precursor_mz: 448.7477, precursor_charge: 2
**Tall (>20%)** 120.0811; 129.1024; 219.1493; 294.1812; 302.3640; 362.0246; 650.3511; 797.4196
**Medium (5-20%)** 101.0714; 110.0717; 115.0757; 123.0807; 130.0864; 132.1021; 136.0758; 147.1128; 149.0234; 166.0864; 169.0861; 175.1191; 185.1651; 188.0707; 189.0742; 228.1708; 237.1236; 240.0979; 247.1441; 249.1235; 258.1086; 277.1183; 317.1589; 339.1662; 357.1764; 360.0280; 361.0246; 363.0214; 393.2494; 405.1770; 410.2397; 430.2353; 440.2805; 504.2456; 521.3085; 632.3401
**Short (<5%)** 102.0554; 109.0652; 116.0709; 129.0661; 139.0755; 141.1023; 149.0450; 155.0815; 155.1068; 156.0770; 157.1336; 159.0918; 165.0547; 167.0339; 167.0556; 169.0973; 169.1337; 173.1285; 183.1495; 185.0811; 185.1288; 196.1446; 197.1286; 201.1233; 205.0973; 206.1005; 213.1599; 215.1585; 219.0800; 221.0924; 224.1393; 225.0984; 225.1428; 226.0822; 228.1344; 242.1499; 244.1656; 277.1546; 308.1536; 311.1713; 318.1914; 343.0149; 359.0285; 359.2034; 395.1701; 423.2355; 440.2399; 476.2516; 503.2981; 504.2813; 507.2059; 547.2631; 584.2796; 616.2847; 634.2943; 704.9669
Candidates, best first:
1) VFEQVKF (0.99)
Chemical formula: C44H65N9O11
Calculated monoisotopic mass: 895.4804 Da
Precursor mass error: +0.5 ppm
Explained intensity: 43%
Backbone bonds with an ion: 6 of 6
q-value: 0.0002
Observed mass: 895.481 Da
Specificity: one end was not made by the enzyme
Order taken from the database: none
Explained peaks: y(1) at 166.0864 | y(2) at 294.1812 | y(3) at 393.2494 | y(4) at 521.3085 | y(5) at 650.3511 | y(6) at 797.4196 | b(2) at 247.1441 | b(4) at 504.2456 | y(2)-NH3 at 277.1546 | y(4)-H2O at 503.2981 | y(4)-NH3 at 504.2813 | y(5)-H2O at 632.3401 | a(2) at 219.1493 | a(4) at 476.2516 | int(EQV-H2O) at 339.1662 | int(EQV) at 357.1764 | int(FEQ) at 405.1770 | imm Q at 101.0714 | imm E at 102.0554 | imm F at 120.0811

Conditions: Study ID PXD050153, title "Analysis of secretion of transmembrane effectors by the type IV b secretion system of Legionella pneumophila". The sample originates from Legionella pneumophila. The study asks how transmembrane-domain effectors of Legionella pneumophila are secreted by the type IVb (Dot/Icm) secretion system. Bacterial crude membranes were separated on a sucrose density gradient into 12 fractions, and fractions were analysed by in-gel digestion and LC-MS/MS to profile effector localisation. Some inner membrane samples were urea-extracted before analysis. The sample was digested using trypsin. Measured on Q Exactive (HCD).